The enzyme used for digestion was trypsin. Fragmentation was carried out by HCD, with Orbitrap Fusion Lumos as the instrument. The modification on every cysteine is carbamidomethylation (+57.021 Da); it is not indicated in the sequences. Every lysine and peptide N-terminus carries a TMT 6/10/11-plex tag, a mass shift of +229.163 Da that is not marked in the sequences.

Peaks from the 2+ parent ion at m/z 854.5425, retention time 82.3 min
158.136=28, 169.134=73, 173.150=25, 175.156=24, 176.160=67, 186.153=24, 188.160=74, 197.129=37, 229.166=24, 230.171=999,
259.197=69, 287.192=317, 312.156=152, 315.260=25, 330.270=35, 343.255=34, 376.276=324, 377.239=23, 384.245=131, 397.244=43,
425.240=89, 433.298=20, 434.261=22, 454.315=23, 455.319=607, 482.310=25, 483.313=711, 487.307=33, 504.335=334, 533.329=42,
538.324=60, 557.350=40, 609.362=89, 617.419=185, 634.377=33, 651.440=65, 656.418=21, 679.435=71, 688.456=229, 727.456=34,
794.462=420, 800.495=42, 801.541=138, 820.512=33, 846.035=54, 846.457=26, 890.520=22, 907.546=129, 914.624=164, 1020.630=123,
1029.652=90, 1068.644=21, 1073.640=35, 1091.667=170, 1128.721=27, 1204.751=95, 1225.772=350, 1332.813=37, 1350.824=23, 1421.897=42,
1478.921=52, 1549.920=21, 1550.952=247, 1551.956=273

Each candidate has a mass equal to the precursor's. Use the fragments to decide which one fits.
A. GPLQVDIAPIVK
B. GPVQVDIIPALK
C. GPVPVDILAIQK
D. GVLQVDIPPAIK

Candidate C.

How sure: 0.99
Matched peaks: 230.171 [cleaved tag]; 483.313 [b3]; 455.319 [a3]; 794.462 [b6]; 1225.772 [y9]; 504.335 [y2]; 376.276 [y1]; 287.192 [b1]; 688.456 [y4]; 617.419 [y3]; 1091.667 [b9]; 914.624 [y6]; 312.156 [int(PVD)]; 801.541 [y5]; 384.245 [b2]; 907.546 [b7]; 1020.630 [b8]; 1204.751 [b10]; 1029.652 [y7]; 425.240 [int(PVDI)]; 609.362 [int(PVDILA)]; 169.134 [int(PV-CO)]; 679.435 [b5]; 259.197 [a1]; 651.440 [a5]; 538.324 [int(PVDIL)]; 846.035 [precursor-NH3 2+]; 1421.897 [y11]; 197.129 [int(PV)]; 1332.813 [b11]; 487.307 [y2-NH3]; 1128.721 [y8]